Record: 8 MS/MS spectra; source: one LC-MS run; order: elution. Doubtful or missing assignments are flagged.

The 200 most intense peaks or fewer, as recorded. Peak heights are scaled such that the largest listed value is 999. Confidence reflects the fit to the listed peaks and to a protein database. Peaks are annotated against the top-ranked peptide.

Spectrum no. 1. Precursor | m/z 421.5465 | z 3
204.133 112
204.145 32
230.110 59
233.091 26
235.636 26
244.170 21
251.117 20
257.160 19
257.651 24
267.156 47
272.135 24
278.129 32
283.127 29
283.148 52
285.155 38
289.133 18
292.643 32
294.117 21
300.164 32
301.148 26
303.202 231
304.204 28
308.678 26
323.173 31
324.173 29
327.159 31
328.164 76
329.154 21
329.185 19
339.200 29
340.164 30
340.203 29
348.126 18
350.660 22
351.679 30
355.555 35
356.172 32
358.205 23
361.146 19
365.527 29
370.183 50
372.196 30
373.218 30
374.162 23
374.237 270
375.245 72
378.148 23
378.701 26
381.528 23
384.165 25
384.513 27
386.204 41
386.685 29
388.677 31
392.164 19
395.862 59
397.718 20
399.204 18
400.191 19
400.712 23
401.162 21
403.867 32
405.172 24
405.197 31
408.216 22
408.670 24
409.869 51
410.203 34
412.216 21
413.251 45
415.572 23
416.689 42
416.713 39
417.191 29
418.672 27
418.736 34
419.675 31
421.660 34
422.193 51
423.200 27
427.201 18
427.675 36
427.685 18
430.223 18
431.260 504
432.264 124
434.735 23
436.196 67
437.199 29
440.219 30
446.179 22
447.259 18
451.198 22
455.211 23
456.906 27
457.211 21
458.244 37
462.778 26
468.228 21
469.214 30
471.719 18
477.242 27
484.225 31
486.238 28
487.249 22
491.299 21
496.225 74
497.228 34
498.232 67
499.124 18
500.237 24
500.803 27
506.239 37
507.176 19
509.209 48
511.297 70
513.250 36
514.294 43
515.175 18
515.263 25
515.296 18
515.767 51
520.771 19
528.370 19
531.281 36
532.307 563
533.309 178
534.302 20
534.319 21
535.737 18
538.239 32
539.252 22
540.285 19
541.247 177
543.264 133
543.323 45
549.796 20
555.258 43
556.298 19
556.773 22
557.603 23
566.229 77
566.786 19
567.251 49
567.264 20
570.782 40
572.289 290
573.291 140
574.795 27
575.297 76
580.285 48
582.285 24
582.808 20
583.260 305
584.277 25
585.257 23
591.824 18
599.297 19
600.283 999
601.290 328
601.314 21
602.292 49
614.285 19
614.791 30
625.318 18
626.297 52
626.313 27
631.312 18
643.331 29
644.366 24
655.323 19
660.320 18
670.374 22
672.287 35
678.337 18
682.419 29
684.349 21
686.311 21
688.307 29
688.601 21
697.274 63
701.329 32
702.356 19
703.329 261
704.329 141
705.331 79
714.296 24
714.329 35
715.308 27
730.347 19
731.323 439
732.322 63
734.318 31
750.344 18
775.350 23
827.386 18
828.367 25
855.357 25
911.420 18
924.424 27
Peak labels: 204.13 y2, 257.65 y6-H2O++, 272.14 b6++, 285.16 internal-GAVG, 303.20 y3, 304.20 y3 13C, 323.17 y7-H2O++, 351.68 y8-H2O++, 372.20 b3, 374.24 y4, 416.69 b9++, 417.19 b9++ 13C, 431.26 y5, 432.26 y5 13C, 436.20 b10-H2O++, 458.24 a5, 468.23 b5-H2O, 469.21 b5-NH3, 471.72 b11-H2O++, 486.24 b5, 514.29 y6-H2O, 515.26 y12-H2O++, 515.30 y6-H2O 13C, 532.31 y6, 533.31 y6 13C, 543.26 b6, 572.29 a7, 573.29 a7 13C, 574.80 y13++, 583.26 b7-NH3, 600.28 b7, 601.29 b7 13C, 602.29 b7 13C2, 702.36 y8-H2O, 703.33 a8, 704.33 a8 13C, 705.33 a8 13C2, 714.30 b8-NH3, 731.32 b8, 732.32 b8 13C
Likeliest peptide: NTRGGGGMTGAVGK (99%)

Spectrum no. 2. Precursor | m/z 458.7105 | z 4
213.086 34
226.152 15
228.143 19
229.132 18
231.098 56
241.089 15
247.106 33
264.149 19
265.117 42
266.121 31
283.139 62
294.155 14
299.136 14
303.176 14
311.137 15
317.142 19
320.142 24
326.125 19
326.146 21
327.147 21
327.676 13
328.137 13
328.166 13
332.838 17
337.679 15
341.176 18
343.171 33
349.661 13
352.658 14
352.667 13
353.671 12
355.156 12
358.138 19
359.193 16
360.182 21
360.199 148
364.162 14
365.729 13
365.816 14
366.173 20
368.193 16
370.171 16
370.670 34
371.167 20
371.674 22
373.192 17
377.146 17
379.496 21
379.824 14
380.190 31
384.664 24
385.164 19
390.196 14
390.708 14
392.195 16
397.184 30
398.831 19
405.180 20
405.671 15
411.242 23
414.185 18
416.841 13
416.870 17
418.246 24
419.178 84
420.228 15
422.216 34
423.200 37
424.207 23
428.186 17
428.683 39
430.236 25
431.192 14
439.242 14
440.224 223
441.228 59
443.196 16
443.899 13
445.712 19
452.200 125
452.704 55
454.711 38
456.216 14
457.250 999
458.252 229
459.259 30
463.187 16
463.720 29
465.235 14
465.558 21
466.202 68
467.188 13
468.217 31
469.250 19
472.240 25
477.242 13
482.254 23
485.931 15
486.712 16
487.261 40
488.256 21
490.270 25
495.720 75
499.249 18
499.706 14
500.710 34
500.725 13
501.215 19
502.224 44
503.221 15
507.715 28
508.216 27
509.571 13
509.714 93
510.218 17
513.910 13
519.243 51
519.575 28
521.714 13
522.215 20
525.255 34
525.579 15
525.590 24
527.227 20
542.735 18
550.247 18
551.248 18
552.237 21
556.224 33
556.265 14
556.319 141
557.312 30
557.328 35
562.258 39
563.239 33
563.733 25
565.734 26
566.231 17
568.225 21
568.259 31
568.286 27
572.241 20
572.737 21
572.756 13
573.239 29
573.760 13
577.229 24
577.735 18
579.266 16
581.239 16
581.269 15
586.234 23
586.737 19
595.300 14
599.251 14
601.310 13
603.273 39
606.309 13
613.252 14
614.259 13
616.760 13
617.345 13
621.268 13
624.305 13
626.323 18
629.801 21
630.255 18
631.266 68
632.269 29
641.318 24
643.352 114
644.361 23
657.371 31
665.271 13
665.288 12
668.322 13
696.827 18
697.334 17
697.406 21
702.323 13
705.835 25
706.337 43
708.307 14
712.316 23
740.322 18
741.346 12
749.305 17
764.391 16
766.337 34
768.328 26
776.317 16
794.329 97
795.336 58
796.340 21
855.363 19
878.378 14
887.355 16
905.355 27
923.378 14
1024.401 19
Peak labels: 229.13 y4++, 231.10 a2, 283.14 internal-PGQ, 303.18 y2, 332.84 y9+++, 343.17 y3-NH3, 360.20 y3, 390.71 y7++, 439.24 y4-H2O, 440.22 y4-NH3, 441.23 y4-NH3 13C, 502.22 internal-EERS, 525.26 y13+++, 525.59 y13+++ 13C, 556.32 y5, 568.26 y14+++, 568.29 y10-NH3++, 586.23 b9-H2O++, 586.74 b9-H2O++ 13C, 626.32 y6-NH3, 630.26 b10-NH3++, 641.32 y11++, 643.35 y6, 644.36 y6 13C, 696.83 y12-H2O++, 697.33 y12-H2O++ 13C, 705.84 y12++, 706.34 y12++ 13C, 905.36 b7-H2O, 923.38 b7
Likeliest peptide: EEYEERSEHSVPGQR (99%)

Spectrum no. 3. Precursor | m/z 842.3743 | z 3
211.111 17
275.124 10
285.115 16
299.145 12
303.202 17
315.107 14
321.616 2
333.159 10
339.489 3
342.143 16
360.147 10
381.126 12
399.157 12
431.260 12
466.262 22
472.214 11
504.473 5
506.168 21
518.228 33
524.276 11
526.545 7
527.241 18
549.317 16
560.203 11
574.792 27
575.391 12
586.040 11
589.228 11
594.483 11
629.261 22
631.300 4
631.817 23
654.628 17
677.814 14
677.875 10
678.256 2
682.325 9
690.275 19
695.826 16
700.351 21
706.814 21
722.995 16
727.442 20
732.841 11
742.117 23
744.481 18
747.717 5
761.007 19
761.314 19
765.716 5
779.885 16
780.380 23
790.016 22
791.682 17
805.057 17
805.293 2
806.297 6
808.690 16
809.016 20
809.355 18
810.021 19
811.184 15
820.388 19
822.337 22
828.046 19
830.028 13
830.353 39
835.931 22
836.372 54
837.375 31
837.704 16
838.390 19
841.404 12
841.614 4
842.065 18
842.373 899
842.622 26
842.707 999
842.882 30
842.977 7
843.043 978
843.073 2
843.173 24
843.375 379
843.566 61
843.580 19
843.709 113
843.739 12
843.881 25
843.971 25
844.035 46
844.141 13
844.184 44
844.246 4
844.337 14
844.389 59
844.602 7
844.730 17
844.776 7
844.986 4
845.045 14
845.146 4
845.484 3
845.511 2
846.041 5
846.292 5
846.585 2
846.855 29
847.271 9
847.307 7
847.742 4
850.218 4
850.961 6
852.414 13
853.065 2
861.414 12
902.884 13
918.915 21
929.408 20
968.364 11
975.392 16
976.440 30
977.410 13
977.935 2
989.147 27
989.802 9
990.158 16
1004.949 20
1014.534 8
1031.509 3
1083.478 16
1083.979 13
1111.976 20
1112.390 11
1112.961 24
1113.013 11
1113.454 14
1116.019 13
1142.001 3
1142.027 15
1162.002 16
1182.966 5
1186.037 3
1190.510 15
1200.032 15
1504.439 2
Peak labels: 285.12 b4-H2O, 303.20 y3, 342.14 b5-H2O, 360.15 b5, 399.16 b6-H2O, 431.26 y5, 518.23 b7, 524.28 y12++, 574.79 y13++, 631.82 y14++, 690.28 b9, 700.35 y15++, 805.29 b10, 808.69 y27+++, 836.37 p-H2O+++, 842.37 p+++, 842.71 p+++ 13C, 843.04 p+++ 13C2, 843.38 p+++ 13C3, 852.41 y18-NH3++, 968.36 b11, 1083.48 y23++, 1083.98 y23++ 13C, 1111.98 b25++
Likeliest peptide: TGSGGGTGDDYGTHNTRGGGGMTGAVGK (85%)

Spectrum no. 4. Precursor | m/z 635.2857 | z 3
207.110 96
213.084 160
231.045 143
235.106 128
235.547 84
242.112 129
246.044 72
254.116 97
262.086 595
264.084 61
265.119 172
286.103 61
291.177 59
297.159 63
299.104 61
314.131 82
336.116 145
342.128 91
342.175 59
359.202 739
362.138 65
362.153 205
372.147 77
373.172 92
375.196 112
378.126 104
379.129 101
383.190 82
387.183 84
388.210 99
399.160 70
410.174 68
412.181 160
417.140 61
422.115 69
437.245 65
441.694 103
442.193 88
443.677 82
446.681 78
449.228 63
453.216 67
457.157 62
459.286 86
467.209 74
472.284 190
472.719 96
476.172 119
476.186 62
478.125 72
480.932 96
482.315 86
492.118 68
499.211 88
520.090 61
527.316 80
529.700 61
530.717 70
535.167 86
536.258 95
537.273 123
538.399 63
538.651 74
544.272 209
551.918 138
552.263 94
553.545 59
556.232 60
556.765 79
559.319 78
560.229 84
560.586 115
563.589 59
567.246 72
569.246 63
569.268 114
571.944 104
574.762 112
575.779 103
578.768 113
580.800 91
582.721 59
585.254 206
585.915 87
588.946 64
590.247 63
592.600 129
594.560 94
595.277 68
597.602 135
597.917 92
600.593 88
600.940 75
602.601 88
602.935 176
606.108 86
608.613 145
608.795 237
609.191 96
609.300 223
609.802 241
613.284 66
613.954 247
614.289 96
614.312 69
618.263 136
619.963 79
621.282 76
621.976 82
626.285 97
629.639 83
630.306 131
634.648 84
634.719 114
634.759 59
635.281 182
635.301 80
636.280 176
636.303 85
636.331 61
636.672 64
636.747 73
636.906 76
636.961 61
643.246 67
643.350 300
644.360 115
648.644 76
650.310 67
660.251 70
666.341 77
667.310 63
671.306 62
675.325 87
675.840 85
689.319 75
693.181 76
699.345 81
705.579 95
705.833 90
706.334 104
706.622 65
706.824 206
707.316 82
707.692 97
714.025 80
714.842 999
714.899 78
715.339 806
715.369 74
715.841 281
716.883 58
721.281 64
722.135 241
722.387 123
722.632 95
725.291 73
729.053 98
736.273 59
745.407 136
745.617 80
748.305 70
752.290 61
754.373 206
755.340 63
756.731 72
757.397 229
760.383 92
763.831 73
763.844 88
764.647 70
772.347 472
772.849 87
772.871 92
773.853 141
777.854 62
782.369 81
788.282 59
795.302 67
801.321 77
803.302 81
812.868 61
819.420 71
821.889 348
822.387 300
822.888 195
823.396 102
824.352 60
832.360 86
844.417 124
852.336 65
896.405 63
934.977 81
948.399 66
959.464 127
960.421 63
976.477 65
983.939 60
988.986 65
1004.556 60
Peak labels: 262.09 b2, 342.13 internal-PDE, 342.18 y3-NH3, 359.20 y3, 362.14 internal-M[Oxidation]VD, 373.17 internal-DEK, 412.18 b4-CH4SO, 457.16 internal-DPDE, 472.28 y4, 476.17 b4, 530.72 b9++, 544.27 y10++, 608.80 y11++, 609.30 y11++ 13C, 609.80 y11++ 13C2, 613.95 p-CH4SO+++, 614.29 p-CH4SO+++ 13C, 635.28 p+++, 643.35 y6, 705.83 y13-H2O++, 706.33 y13-NH3++, 714.84 y13++, 715.34 y13++ 13C, 715.84 y13++ 13C2, 757.40 y7, 763.84 y14-NH3++, 772.35 y14++, 772.85 y14++ 13C, 812.87 y15-H2O++, 821.89 y15++, 822.39 y15++ 13C, 822.89 y15++ 13C2, 823.40 y15++ 13C3, 844.42 y8, 959.46 y9
Likeliest peptide: NM[Oxidation]VDPDEKDSNGNLPSR (99%)

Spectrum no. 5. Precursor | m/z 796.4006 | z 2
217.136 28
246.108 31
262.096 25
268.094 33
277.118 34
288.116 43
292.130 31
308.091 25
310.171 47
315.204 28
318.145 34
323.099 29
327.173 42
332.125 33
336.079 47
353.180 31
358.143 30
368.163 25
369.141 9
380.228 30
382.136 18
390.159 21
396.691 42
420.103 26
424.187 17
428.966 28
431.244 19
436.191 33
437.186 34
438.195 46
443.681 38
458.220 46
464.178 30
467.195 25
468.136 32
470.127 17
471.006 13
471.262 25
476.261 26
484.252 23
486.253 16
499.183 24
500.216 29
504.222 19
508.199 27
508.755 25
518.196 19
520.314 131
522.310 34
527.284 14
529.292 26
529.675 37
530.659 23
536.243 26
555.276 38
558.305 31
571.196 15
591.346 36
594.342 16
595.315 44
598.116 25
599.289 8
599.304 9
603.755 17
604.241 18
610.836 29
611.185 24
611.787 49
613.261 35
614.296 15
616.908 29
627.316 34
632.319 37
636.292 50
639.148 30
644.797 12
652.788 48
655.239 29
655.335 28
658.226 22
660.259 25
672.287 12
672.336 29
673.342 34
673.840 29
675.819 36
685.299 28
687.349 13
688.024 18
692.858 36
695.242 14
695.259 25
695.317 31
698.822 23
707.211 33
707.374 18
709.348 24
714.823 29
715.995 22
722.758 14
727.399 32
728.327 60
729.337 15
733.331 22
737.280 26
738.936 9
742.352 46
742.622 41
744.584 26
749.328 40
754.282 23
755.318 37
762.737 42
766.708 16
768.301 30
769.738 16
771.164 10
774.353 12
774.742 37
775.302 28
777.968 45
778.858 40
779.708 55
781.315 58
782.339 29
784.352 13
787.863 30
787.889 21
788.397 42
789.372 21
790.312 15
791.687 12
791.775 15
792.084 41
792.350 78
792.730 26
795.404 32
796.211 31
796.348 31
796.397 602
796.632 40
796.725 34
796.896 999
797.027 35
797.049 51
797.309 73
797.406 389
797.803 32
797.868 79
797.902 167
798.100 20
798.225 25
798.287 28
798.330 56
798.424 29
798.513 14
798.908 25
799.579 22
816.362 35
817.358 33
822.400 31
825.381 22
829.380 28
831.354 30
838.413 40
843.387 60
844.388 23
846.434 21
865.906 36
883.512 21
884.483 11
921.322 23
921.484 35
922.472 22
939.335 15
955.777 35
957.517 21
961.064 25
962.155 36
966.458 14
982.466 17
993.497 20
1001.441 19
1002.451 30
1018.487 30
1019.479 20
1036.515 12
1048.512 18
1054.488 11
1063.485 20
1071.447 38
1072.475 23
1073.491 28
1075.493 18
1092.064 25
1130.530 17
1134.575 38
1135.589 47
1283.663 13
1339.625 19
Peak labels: 310.17 y2, 315.20 a3, 458.22 b4, 520.31 y4, 591.35 y5, 714.82 b14-NH3++, 787.89 p-NH3++, 796.40 p++, 796.90 p++ 13C, 825.38 b8-H2O, 843.39 b8, 844.39 b8 13C, 846.43 y8-H2O, 921.48 y9, 1001.44 b10, 1018.49 y10-NH3, 1054.49 b11-H2O, 1072.48 b11, 1134.58 y11
Likeliest peptide: DKVDVNGDSAAPIYK (30%)

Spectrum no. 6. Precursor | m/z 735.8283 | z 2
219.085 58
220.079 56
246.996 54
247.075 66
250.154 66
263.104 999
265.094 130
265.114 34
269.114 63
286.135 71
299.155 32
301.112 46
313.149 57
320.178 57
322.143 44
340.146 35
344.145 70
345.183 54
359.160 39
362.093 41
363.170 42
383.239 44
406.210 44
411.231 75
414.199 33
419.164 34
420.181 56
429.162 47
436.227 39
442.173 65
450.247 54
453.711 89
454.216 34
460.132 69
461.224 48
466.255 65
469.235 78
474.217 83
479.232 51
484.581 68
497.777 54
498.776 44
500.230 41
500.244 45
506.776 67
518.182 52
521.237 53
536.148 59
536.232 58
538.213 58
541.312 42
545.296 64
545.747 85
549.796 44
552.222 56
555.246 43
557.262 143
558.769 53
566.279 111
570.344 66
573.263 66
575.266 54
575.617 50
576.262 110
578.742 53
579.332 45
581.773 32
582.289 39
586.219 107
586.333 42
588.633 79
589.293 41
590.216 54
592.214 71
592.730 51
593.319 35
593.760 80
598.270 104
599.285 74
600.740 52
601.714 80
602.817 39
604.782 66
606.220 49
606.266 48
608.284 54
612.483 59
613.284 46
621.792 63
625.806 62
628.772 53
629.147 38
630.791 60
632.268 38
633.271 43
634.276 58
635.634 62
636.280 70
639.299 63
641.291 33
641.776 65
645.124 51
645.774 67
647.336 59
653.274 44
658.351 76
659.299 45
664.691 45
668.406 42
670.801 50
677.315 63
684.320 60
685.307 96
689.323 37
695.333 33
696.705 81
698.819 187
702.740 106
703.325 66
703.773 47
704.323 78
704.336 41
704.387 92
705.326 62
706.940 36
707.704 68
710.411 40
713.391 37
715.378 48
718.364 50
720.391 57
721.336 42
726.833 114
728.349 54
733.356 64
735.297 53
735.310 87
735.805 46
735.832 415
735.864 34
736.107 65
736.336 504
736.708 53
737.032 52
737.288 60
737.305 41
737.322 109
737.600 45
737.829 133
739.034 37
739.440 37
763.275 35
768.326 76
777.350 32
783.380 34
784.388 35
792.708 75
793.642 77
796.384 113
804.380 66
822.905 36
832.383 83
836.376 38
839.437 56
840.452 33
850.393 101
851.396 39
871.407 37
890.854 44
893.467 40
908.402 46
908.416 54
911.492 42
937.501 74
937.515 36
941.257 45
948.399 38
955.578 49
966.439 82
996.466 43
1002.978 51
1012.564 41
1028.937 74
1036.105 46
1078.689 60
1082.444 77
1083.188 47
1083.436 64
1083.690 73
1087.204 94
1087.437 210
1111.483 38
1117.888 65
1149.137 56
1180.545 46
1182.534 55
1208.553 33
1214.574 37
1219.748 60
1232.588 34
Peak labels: 263.10 y2, 345.18 a3, 474.22 b4, 555.25 b10++, 557.26 b5-H2O, 575.27 b5, 604.78 b11++, 685.31 b6-H2O, 703.33 b6, 704.32 y7-CH4SO, 705.33 y7-CH4SO 13C, 726.83 p-H2O++, 768.33 y7, 832.38 b7-H2O, 850.39 b7, 851.40 b7 13C, 1180.55 a11, 1208.55 b11
Likeliest peptide: EDKTTQFGSDVPM[Oxidation] (70%)

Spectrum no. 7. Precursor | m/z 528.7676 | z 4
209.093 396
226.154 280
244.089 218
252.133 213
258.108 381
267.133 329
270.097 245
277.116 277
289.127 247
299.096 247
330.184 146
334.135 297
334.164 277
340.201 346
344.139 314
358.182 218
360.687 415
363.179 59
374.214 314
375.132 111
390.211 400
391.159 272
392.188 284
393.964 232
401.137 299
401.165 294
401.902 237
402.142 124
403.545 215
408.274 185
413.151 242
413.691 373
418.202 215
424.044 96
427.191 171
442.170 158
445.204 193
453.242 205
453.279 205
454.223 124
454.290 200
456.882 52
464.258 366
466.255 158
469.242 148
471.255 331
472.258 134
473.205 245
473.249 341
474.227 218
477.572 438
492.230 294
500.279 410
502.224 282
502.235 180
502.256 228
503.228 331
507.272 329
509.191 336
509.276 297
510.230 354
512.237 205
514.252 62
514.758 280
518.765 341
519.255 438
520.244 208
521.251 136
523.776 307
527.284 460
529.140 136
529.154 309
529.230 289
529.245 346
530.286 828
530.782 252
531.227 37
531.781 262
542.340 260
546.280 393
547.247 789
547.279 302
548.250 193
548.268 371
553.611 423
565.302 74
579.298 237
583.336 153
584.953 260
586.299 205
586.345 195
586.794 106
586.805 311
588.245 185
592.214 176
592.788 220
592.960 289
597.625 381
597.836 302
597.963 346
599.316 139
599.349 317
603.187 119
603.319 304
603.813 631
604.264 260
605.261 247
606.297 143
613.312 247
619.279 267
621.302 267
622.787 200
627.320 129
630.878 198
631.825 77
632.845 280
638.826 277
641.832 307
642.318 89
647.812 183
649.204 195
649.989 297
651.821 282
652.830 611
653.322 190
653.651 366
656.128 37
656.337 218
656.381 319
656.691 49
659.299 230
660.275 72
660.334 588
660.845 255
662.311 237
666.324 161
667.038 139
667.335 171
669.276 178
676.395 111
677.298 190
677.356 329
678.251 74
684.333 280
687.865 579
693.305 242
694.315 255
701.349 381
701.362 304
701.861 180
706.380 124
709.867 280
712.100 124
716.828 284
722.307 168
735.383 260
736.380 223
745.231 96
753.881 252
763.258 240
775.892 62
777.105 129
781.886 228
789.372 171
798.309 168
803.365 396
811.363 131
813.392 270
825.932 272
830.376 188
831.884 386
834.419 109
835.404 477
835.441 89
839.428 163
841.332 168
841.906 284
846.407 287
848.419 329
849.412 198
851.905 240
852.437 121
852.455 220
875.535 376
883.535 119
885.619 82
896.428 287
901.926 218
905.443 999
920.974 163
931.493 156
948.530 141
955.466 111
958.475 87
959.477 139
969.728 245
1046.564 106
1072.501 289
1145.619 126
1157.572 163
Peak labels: 258.11 y2-NH3, 390.21 a4, 418.20 b4, 453.24 y4-H2O, 454.22 y4-NH3, 471.26 y4, 472.26 y4 13C, 519.26 a5, 546.28 y9-NH3++, 547.25 b5, 548.25 b5 13C, 599.35 y5, 603.32 y10++, 613.31 b16+++, 622.79 b11-NH3++, 651.82 y11-NH3++, 660.33 y11++, 666.32 a6, 677.30 b6-NH3, 694.32 b6, 701.36 y12-NH3++, 701.86 y12-NH3++ 13C, 709.87 y12++, 834.42 y7-NH3, 896.43 y15-NH3++
Likeliest peptide: FGVNEFVNPKEHDKPVQQ (90%)

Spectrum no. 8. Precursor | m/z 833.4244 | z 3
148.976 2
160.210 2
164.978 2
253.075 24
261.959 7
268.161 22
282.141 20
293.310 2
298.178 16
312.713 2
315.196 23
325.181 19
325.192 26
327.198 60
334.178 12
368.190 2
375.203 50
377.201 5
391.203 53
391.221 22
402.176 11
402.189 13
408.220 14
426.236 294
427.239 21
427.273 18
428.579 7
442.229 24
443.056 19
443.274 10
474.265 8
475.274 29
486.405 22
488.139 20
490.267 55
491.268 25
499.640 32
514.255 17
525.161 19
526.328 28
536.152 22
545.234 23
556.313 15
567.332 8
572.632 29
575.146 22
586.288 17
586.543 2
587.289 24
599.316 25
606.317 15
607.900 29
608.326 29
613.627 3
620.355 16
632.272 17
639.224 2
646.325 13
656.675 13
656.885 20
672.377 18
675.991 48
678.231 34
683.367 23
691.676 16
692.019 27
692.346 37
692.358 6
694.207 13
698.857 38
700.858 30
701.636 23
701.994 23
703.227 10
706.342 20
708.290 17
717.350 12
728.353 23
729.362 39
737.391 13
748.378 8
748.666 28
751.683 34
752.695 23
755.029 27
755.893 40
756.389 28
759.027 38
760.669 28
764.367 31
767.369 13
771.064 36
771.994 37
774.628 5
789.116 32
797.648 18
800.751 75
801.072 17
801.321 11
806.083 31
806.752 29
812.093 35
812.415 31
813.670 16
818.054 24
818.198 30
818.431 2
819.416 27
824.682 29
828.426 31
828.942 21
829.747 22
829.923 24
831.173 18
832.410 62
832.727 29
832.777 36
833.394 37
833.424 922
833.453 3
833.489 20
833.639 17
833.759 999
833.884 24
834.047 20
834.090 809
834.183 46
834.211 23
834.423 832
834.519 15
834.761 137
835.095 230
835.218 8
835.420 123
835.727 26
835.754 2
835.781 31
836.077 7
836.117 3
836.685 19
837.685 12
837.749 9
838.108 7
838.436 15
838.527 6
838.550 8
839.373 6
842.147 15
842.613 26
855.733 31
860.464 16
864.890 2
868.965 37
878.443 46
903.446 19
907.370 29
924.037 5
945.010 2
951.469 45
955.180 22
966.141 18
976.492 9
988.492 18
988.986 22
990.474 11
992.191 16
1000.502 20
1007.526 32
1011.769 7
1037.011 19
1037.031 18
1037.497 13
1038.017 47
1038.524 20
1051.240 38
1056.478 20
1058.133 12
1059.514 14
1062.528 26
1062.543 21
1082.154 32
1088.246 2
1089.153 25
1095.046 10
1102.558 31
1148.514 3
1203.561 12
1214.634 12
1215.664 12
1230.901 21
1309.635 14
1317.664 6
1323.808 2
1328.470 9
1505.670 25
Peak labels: 298.18 b3, 375.20 y3, 408.22 b4-H2O, 426.24 b4, 427.24 b4 13C, 442.23 internal-PSEK, 586.29 y5-NH3, 599.32 y11-H2O++, 608.33 y11++, 672.38 y12++, 698.86 b13++, 729.36 y7-H2O, 812.09 p-CH4SO+++, 828.94 y15++, 833.42 p+++, 860.46 y8, 988.49 y18++, 988.99 y18++ 13C, 1037.03 y19++, 1062.54 b20++, 1102.56 y10, 1215.66 y11
Likeliest peptide: TPVQPATM[Oxidation]PSEKIQNLGSEVPMK (90%)

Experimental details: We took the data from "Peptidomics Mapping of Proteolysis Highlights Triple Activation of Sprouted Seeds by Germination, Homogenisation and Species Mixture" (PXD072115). The study examines how germination, homogenisation of sprouts and co-incubation of homogenates from different species enhance proteolysis of seed proteins. Peptides released from chickpea, lentil, mung bean and broccoli were profiled in soaked seeds, sprouted seeds, and homogenised sprouts incubated alone or mixed with other species. MS instrument: timsTOF Pro.